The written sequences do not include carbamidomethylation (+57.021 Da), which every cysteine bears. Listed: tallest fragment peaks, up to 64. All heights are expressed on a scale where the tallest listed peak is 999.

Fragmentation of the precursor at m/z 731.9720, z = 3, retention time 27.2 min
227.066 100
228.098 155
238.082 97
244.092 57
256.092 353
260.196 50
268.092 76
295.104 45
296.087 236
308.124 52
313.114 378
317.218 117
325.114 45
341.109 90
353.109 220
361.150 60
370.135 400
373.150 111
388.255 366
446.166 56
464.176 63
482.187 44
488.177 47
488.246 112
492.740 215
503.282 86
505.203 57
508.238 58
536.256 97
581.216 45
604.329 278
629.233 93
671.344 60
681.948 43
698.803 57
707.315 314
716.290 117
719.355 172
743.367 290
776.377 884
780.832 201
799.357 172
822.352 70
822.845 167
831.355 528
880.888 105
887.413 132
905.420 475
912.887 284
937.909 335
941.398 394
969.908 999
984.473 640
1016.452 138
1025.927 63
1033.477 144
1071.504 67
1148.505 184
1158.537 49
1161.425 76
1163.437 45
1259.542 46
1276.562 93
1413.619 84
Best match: DQGGYT[Formyl]MHQDQEGDTDAGLK
Confidence: more likely than not, 80%
Other candidates: another sequence or form - less likely, 20%
Annotated peaks: 227.066 is b2-NH3; 244.092 is b2; 260.196 is y2; 317.218 is y3; 341.109 is b4-NH3; 388.255 is y4; 503.282 is y5; 508.238 is y10-H2O++; 581.216 is b10++; 604.329 is y6; 698.803 is y13-NH3++; 707.315 is y13++; 719.355 is y7; 776.377 is y8; 887.413 is y9-H2O; 905.420 is y9; 1016.452 is y10-NH3; 1033.477 is y10; 1148.505 is y11; 1161.425 is b10; 1259.542 is y12-NH3; 1276.562 is y12; 1413.619 is y13

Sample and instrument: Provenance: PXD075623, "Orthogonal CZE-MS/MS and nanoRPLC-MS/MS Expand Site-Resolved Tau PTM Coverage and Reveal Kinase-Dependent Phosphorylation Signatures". Sample origin: Homo sapiens. Experimental condition: material: recombinant tau protein; treatment: GSK3β in vitro phosphorylation; tau isoform: 2N4R. For digestion, trypsin was used. Tandem mass spectra were obtained on Orbitrap Exploris 480 by means of HCD fragmentation.